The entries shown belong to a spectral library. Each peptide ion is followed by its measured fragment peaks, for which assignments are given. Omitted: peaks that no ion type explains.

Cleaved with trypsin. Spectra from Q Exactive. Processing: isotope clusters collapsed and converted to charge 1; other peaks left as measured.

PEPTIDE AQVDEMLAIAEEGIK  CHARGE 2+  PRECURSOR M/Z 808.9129
101.0710 -> 92 = Q immonium
102.0551 -> 53 = E immonium
129.1017 -> 188 = y1-H2O
130.0859 -> 128 = y1-NH3
147.1126 -> 245 = y1
172.1080 -> 38 = a2
183.0759 -> 385 = b2-NH3
200.1024 -> 999 = b2
282.1433 -> 56 = b3-NH3
299.1690 -> 121 = b3
317.2174 -> 112 = y3
326.1322 -> 55 = int VDE-H2O
344.1438 -> 78 = int VDE
376.1141 -> 63 = int DEM
397.1743 -> 36 = b4-NH3
414.1945 -> 37 = b4
428.2483 -> 41 = y4-H2O
446.2584 -> 129 = y4
543.2405 -> 25 = b5
575.2957 -> 81 = y5
646.3372 -> 309 = y6
759.4186 -> 224 = y7
830.4575 -> 346 = y8
858.3990 -> 37 = b8
943.5409 -> 151 = y9
1074.5804 -> 104 = y10
1417.7001 -> 74 = y13
P(correct): 0.99

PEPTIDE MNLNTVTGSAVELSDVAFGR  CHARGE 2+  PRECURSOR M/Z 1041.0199
104.0528 -> 288 = M immonium
120.0802 -> 95 = F immonium
158.0901 -> 22 = y1-NH3
173.1275 -> 50 = int TV-CO
175.1178 -> 139 = y1
183.1119 -> 70 = int TV-H2O
198.0861 -> 120 = int NT-H2O
200.1386 -> 135 = int NL-CO
201.1227 -> 74 = int TV
216.0965 -> 202 = int NT
218.0955 -> 35 = a2
228.1331 -> 235 = int NL
229.0628 -> 101 = b2-NH3
232.1394 -> 246 = y2
246.0894 -> 999 = b2
297.1544 -> 81 = int NTV-H2O
311.1698 -> 179 = int LNT-H2O
315.1638 -> 53 = int NTV
329.1786 -> 129 = int LNT
342.1764 -> 70 = int NLN
359.1731 -> 283 = b3
379.2043 -> 258 = y3
443.2248 -> 58 = int NLNT
450.2452 -> 330 = y4
456.1936 -> 40 = b4-NH3
473.2170 -> 91 = b4
549.3107 -> 533 = y5
556.2490 -> 121 = b5-H2O
557.2383 -> 113 = b5-NH3
574.2604 -> 189 = b5
655.3162 -> 129 = b6-H2O
656.3035 -> 138 = b6-NH3
664.3376 -> 157 = y6
673.3230 -> 84 = b6
751.3649 -> 287 = y7
864.4521 -> 274 = y8
993.4945 -> 402 = y9
1092.5601 -> 317 = y10
1163.5941 -> 242 = y11
1307.6475 -> 486 = y13
1390.6781 -> 26 = y14-H2O
1408.6973 -> 903 = y14
1507.7471 -> 64 = y15
P(correct): 0.99

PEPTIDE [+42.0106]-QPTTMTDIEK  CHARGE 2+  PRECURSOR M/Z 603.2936
101.0710 -> 65 = Q immonium
102.0548 -> 141 = E immonium
129.1016 -> 999 = y1-H2O
130.0858 -> 344 = y1-NH3
143.0810 -> 419 = a1
147.1119 -> 584 = y1
171.0750 -> 787 = b1
240.1340 -> 144 = a2
258.1467 -> 128 = y2-H2O
268.1278 -> 205 = b2
276.1550 -> 149 = y2
351.1643 -> 265 = b3-H2O
369.1742 -> 194 = b3
389.2422 -> 145 = y3
504.2751 -> 124 = y4
920.4358 -> 113 = y8-H2O
938.4456 -> 339 = y8
1035.5024 -> 825 = y9
P(correct): 0.90

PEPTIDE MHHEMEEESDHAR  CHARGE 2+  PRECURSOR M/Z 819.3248
104.0525 -> 14 = M immonium
110.0709 -> 814 = H immonium
175.1177 -> 195 = y1
209.1016 -> 54 = int HA
239.1127 -> 95 = int HE-CO
241.1103 -> 87 = a2
246.1548 -> 73 = y2
249.0967 -> 154 = int HE-H2O
267.1069 -> 371 = int HE
269.1046 -> 843 = b2
275.1229 -> 105 = int HH
383.2124 -> 633 = y3
388.1524 -> 303 = b3-H2O
406.1620 -> 235 = b3
535.2023 -> 82 = b4
585.2709 -> 117 = y5
676.2641 -> 48 = y11-H2O^2
676.7582 -> 58 = y11-NH3^2
714.3107 -> 66 = y6
843.3469 -> 131 = y7
954.3825 -> 22 = y8-H2O
972.3934 -> 124 = y8
1103.4351 -> 498 = y9
1214.4587 -> 101 = y10-H2O
1232.4752 -> 433 = y10
1369.5336 -> 999 = y11
1506.5853 -> 123 = y12
P(correct): 0.99

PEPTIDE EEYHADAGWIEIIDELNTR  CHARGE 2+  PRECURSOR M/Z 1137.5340
101.0704 -> 25 = int AG-CO
110.0709 -> 999 = H immonium
129.0654 -> 23 = int AG
136.0748 -> 386 = Y immonium
159.0905 -> 63 = W immonium
175.1180 -> 116 = y1
181.1077 -> 75 = int HA-CO
209.1029 -> 126 = int HA
228.1342 -> 26 = int LN
231.0967 -> 61 = a2
241.0797 -> 32 = b2-H2O
259.0901 -> 74 = b2
273.1335 -> 142 = int YH-CO
276.1660 -> 51 = y2
301.1276 -> 171 = int YH
324.1277 -> 117 = int HAD
373.1822 -> 51 = y3-NH3
390.2066 -> 71 = y3
395.1638 -> 57 = int HADA
430.1701 -> 37 = int EYH
487.1908 -> 60 = int YHAD
503.2905 -> 190 = y4
531.2148 -> 174 = a4
541.1993 -> 237 = b4-H2O
559.2100 -> 319 = b4
602.2498 -> 116 = a5
612.2335 -> 99 = b5-H2O
630.2448 -> 246 = b5
632.3322 -> 513 = y5
727.2582 -> 260 = b6-H2O
745.2716 -> 297 = b6
747.3591 -> 325 = y6
798.2972 -> 89 = b7-H2O
816.3079 -> 147 = b7
855.3224 -> 29 = b8-H2O
860.4371 -> 258 = y7
873.3221 -> 137 = b8
973.5223 -> 128 = y8
1041.3893 -> 26 = b9-H2O
1059.3951 -> 102 = b9
1102.5619 -> 330 = y9
1215.6523 -> 393 = y10
1401.7062 -> 150 = y11
1414.6228 -> 35 = b12
1458.7415 -> 220 = y12
1529.7892 -> 196 = y13
1644.8069 -> 379 = y14
1852.9033 -> 297 = y16
2274.0447 -> 645 = precursor
P(correct): 0.99

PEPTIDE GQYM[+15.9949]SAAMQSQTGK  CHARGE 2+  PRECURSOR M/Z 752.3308
101.0703 -> 96 = Q immonium
104.0531 -> 47 = M immonium
129.1017 -> 259 = y1-H2O
136.0752 -> 386 = Y immonium
143.0816 -> 58 = int AA
147.1122 -> 141 = y1
169.0601 -> 330 = b2-NH3
186.0864 -> 999 = b2
204.1330 -> 221 = y2
235.0735 -> 127 = int M[+15.9949]S
305.1807 -> 225 = y3
311.1064 -> 147 = int YM[+15.9949]
349.1495 -> 317 = b3
416.2094 -> 91 = y4-NH3
433.2368 -> 138 = y4
520.2699 -> 320 = y5
631.2988 -> 161 = y6-NH3
648.3272 -> 90 = y6
779.3634 -> 313 = y7
850.3962 -> 287 = y8
990.4684 -> 107 = y10-H2O
1008.4739 -> 551 = y10
P(correct): 0.99